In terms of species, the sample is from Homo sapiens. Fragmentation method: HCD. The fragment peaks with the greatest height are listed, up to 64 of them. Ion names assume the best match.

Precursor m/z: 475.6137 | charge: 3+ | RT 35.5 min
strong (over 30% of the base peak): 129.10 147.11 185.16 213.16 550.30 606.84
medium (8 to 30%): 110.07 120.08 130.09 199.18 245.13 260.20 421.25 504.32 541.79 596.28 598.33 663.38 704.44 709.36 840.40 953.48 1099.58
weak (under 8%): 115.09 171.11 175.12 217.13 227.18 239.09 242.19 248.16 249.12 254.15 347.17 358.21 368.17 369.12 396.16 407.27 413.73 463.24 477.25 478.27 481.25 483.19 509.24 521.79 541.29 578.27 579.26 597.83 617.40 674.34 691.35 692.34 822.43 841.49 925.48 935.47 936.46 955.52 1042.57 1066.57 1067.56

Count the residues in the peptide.
Residues: 13.

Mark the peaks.
immonium H at 110.07; immonium F at 120.08; y1-H2O at 129.10; y1-NH3 at 130.09; y1 at 147.11; internal-IG at 171.11; a2 at 185.16; internal-LI-CO at 199.18; b2 at 213.16; internal-PF-CO at 217.13; internal-LI at 227.18; y2-H2O at 242.19; internal-PF at 245.13; y2 at 260.20; internal-LPF at 358.21; internal-GSNH at 396.16; y3 at 407.27; y7²⁺ at 421.25; y8²⁺ at 478.27; y4 at 504.32; y9²⁺ at 521.79; y10-H2O²⁺ at 541.29; y10-NH3²⁺ at 541.79; y10²⁺ at 550.30; y11-H2O²⁺ at 597.83; y11-NH3²⁺ at 598.33; y11²⁺ at 606.84; y5 at 617.40; y12²⁺ at 663.38; y6 at 704.44; y7 at 841.49; y9 at 1042.57; y10 at 1099.58

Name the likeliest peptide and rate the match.
VLIGSNHSLPFLK (prob. 99%)

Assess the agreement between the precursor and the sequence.
Calculated m/z: 475.6135; error: +0.4 ppm.

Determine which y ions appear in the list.
y1, y2, y3, y4, y5, y6, y7, y8, y9, y10, y11 and y12.